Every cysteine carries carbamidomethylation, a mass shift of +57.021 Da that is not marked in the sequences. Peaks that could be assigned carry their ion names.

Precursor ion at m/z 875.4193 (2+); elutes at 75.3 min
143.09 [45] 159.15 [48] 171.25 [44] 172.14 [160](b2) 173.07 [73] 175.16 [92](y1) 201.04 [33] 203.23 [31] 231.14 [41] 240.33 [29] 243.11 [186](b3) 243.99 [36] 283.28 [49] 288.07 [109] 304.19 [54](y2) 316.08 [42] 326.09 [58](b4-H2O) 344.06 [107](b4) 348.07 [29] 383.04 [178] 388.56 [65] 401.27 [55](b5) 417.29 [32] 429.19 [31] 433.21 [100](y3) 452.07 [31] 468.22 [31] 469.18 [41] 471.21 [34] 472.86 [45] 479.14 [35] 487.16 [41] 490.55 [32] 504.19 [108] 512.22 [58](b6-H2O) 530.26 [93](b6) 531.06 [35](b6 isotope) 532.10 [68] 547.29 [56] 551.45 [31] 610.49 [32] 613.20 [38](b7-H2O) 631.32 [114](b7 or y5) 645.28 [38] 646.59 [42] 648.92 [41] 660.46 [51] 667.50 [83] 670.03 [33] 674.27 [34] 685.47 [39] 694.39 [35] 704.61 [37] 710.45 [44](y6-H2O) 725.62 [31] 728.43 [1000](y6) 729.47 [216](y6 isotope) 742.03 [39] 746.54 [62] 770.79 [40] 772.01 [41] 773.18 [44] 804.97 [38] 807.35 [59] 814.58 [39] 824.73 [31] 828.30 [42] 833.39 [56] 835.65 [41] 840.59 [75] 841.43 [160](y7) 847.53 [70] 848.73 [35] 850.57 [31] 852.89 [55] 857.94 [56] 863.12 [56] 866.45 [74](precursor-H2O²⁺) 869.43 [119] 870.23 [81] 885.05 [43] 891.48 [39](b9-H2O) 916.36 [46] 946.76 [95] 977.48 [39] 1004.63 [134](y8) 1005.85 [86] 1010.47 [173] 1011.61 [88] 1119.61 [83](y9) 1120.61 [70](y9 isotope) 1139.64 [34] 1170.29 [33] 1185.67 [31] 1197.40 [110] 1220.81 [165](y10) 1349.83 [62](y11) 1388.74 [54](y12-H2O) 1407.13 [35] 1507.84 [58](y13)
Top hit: (carb)-GAATGETDYIPVVEER (confidence 90%)
Monoisotopic mass: 1748.8217 Da
Mass error: +1.3 ppm
Explained intensity: 46%
Neutral mass: 1748.824 Da

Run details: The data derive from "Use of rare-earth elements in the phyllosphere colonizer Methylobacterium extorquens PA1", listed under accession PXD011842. Sample origin: Methylorubrum extorquens PA1. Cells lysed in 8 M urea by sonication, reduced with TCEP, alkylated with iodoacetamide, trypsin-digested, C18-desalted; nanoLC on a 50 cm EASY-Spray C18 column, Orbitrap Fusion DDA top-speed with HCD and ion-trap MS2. Digest: trypsin. The instrument in this experiment was Orbitrap Fusion; ions were fragmented by HCD. Fragment tolerance: 0.5 m/z.